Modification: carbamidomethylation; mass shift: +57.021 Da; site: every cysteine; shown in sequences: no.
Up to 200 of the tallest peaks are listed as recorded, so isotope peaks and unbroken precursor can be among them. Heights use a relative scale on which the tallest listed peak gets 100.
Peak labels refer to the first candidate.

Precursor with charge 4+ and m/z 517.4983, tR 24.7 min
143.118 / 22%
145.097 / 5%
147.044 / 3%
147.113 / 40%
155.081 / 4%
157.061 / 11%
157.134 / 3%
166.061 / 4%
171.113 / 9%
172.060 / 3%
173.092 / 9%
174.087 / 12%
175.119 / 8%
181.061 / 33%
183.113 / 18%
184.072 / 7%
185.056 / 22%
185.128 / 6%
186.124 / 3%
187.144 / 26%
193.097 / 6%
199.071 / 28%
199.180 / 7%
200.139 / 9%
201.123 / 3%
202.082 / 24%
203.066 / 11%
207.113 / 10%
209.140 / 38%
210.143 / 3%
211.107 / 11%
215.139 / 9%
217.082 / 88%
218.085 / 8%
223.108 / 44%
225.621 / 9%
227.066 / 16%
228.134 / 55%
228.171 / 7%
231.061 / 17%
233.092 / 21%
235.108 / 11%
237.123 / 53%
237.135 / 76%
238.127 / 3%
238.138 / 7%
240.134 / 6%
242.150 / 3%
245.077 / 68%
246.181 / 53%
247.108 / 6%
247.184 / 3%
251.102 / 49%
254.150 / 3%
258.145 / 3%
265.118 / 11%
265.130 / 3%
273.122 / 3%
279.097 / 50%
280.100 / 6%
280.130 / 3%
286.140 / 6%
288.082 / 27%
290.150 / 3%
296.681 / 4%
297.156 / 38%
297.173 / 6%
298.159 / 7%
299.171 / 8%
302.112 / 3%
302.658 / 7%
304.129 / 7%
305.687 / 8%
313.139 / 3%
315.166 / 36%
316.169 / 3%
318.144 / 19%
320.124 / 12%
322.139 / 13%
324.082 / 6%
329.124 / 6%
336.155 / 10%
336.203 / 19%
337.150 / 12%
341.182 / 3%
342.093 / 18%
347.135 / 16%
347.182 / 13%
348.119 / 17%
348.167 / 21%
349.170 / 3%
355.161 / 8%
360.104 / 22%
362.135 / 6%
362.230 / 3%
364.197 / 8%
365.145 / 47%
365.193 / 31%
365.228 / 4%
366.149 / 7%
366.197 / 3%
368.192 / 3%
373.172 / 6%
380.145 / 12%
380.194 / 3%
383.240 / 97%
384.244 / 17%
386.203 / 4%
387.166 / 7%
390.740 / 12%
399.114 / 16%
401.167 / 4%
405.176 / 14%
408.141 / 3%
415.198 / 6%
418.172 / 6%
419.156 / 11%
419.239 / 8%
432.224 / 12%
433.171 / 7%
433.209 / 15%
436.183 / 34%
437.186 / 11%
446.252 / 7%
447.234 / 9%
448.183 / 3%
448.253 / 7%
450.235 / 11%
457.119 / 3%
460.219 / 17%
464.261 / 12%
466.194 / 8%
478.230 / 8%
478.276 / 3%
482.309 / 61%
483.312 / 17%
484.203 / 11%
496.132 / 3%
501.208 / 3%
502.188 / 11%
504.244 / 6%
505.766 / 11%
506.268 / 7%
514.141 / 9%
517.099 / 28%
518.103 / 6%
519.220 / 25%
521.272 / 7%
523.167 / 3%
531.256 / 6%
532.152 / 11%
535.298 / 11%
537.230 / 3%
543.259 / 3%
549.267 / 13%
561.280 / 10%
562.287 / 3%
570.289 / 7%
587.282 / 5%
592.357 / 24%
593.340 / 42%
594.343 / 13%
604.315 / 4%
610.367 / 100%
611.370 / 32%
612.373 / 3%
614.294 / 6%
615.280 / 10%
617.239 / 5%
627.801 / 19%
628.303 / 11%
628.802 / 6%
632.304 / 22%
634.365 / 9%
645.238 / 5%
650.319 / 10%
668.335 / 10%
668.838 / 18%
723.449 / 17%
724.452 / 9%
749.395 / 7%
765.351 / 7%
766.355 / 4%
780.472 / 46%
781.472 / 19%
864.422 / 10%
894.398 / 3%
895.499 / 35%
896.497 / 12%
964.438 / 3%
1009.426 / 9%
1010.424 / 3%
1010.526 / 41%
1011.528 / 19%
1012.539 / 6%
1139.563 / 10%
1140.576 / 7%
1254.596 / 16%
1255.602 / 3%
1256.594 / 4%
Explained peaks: 147.113 y1+ +K; 246.181 y2+ +V; 383.240 y3+ +H; 482.309 y4+ +V; 610.367 y5+ +Q; 305.687 y5++; 723.449 y6+ +I; 362.230 y6++; 780.472 y7+ +G; 390.740 y7++; 895.499 y8+ +D; 448.253 y8++; 299.171 y8+++; 1010.526 y9+ +D; 505.766 y9++; 1139.563 y10+ +E; 570.289 y10++; 1254.596 y11+ +D; 627.801 y11++; 228.134 b2+ +IN; 315.166 b3+ +S; 478.230 b4+ +Y; 549.267 b5+ +A; 650.319 b6+ +T; 228.171 y2-H2O+; 365.228 y3-H2O+; 593.340 y5-NH3+; 297.173 y5-NH3++; 561.280 y10-H2O++; 211.107 b2-NH3+; 297.156 b3-H2O+; 460.219 b4-H2O+; 531.256 b5-H2O+; 632.304 b6-H2O+; 200.139 a2+; 450.235 a4+; 521.272 a5+; 286.140 DGI internal; 288.082 DDG internal; 304.129 SYA-H2O internal; 318.144 YAT-H2O internal; 322.139 SYA internal; 336.155 YAT internal; 336.203 VHV internal; 342.093 DED-H2O internal; 347.135 NSY-H2O internal; 360.104 DED internal; 362.135 TYD-H2O internal; 365.145 NSY internal; 365.193 QVH internal; 380.145 TYD internal; 401.167 DDGI internal; 408.141 YDE internal; 436.183 NSYA internal; 464.261 QVHV internal; 478.276 IQVH internal; 523.167 YDED internal; 247.184 y2+ 13C; 298.159 b3-H2O+ 13C; 316.169 b3+ 13C; 366.149 NSY internal 13C; 366.197 QVH internal 13C; 384.244 y3+ 13C; 437.186 NSYA internal 13C; 483.312 y4+ 13C; 506.268 y9++ 13C; 594.343 y5-NH3+ 13C; 611.370 y5+ 13C; 612.373 y5+ 13C2; 628.303 y11++ 13C; 628.802 y11++ 13C2; 724.452 y6+ 13C; 781.472 y7+ 13C; 896.497 y8+ 13C; 1011.528 y9+ 13C; 1012.539 y9+ 13C2; 1140.576 y10+ 13C; 1255.602 y11+ 13C
Peptide call: INSYATYDEDDGIQVHVK
How sure: 0.99
Close rivals: nothing close
PTMs: none; Elemental formula: C90H135N23O33; Calculated mass: 2065.9593 Da; Mass error: +2.3 ppm; Backbone bonds with an ion: 16 of 17; Protein match: Uncharacterized protein (RIL182_01434, C7GGY8); Taxon: Roseburia intestinalis; Order taken from the database: I1-N2

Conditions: The biological material was derived from Roseburia intestinalis L1-82. Recorded for this sample: strain: L1-82; genome: PRJNA30005; medium: YCFA with 0.5% acetylated galactoglucomannan; time: mid-exponential phase. Protease used: trypsin. Recorded with HCD fragmentation (instrument: Q Exactive).